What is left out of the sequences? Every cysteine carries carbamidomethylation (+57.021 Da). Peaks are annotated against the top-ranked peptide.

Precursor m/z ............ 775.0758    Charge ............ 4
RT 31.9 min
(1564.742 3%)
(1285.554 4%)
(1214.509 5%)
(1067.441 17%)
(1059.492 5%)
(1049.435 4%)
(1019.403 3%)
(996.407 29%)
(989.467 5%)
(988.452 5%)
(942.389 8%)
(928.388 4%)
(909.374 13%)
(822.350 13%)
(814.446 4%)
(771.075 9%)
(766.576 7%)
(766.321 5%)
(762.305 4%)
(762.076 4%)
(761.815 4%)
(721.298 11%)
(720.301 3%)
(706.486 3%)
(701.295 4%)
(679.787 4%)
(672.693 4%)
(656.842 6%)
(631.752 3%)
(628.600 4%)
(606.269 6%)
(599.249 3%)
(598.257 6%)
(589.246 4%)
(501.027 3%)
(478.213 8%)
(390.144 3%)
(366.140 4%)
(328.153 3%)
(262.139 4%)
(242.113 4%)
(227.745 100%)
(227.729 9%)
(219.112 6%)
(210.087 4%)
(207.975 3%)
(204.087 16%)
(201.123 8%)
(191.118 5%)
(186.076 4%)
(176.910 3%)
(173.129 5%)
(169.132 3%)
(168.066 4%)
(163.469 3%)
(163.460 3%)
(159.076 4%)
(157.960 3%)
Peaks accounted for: 262.139 [y2 +DK], 478.213 [y4 +SE], 606.269 [y5 +Q], 721.298 [y6 +D], 822.350 [y7 +T], 909.374 [y8 +S], 996.407 [y9 +S], 1067.441 [y10 +A], 1214.509 [y11 +F], 1285.554 [y12 +A], 201.123 [b2 +LS], 988.452 [b9], 1059.492 [b10 +A], 942.389 [b18²⁺], 589.246 [y5-NH3], 1049.435 [y10-H2O], 599.249 [y11-NH3²⁺], 173.129 [a2], 390.144 [GTCA internal]
Candidate: LSESGFHMVACSSTGTCAFASSTDQSEDK - 0.90
Elemental formula: C125H193N35O51S3; Monoisotopic mass: 3096.2747 Da; Precursor error: -0.2 ppm; Bond coverage: 13 of 28; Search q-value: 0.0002; Neutral mass: 3096.274 Da; Residues the ladder does not order: L1-S2, E3-V9, C11-C17, S26-E27, D28-K29

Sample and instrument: Protease: trypsin. Spectra were acquired by HCD fragmentation.